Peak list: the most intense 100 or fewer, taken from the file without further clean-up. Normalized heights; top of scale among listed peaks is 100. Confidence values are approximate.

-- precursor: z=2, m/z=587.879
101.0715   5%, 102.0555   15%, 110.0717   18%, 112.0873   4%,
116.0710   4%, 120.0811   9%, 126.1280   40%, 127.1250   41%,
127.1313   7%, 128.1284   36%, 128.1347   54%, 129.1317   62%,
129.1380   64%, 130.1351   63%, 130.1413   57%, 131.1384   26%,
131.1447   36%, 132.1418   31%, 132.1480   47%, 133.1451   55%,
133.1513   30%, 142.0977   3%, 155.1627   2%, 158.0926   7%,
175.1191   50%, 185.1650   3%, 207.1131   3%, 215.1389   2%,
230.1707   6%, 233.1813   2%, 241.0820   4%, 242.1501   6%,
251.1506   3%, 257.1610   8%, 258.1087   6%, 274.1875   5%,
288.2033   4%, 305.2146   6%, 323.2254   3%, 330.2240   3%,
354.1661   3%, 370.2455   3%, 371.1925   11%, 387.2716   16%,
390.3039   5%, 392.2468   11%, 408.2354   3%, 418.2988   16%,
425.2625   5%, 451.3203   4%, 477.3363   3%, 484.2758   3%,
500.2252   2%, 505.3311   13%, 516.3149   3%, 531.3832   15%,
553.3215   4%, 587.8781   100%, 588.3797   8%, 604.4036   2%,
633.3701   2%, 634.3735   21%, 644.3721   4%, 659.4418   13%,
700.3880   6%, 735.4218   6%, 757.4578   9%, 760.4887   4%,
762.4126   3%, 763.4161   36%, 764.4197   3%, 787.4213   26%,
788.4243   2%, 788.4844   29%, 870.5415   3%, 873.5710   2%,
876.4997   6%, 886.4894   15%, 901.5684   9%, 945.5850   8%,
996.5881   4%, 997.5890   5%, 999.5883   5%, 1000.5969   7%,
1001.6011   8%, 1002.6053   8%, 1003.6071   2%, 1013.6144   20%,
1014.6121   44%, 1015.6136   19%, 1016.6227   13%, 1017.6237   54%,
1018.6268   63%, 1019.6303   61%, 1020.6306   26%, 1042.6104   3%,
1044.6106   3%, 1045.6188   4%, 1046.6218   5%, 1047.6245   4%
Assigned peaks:
- precursor++, 587.8781
- reporter ion, 129.1380
- reporter ion, 130.1351
- reporter ion, 129.1317
- reporter ion, 130.1413
- reporter ion, 133.1451
- reporter ion, 128.1347
- y1+, 175.1191
- reporter ion, 132.1480
- reporter ion, 127.1250
- reporter ion, 126.1280
- reporter ion, 131.1447
- reporter ion, 128.1284
- reporter ion, 132.1418
- reporter ion, 133.1513
- b4+, 788.4844
- reporter ion, 131.1384
- y3+, 387.2716
- b1+, 418.2988
- E immonium, 102.0555
- b2+, 531.3832
- b3+, 659.4418
- internal-LQE, 371.1925
- b5+, 901.5684
- y6+, 757.4578
- y2-NH3+, 257.1610
- precursor++ isotope, 588.3797
- reporter ion, 127.1313
- y1-NH3+, 158.0926
- cleaved tag, 305.2146
- y2+, 274.1875
- a1+, 390.3039
- Q immonium, 101.0715
- y5+, 644.3721
- R-NH3 immonium, 112.0873
- a4+, 760.4887
- internal-LQEI, 484.2758
- y4+, 516.3149
- y3-NH3+, 370.2455
- a5+, 873.5710
Sequences that fit: {"(+304.21)-LLQEIVR": "almost certain, 99%"}
Modifications: a TMTpro tag on the N-terminus; Chemical formula: C47[13C]7H96N12[15N]2O14; Monoisotopic mass: 1173.7406 Da; Bond coverage: 6 of 6; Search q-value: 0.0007; Species: Homo sapiens; Order taken from the database: none
Further peaks fit a co-eluting peptide: (+304.21)-SIEEIVSFQHLR, 3+, precursor 588.00. Ions: y2+ 288.2033, y3+ 425.2625, b2+ 505.3311, y4+ 553.3215, b3+ 634.3735, y5+ 700.3880, b4+ 763.4161, y6+ 787.4213, b5+ 876.4997, y7+ 886.4894

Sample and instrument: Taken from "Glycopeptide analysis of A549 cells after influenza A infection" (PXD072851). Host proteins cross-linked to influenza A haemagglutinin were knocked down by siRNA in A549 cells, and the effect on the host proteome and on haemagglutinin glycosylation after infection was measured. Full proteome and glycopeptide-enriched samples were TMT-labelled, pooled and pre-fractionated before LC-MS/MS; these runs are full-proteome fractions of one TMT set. Sample details: organism: Homo sapiens; influenza A virus; strain: A549; material: cells; fraction: F14. Enzymatic digestion was performed using trypsin. Acquired with HCD fragmentation.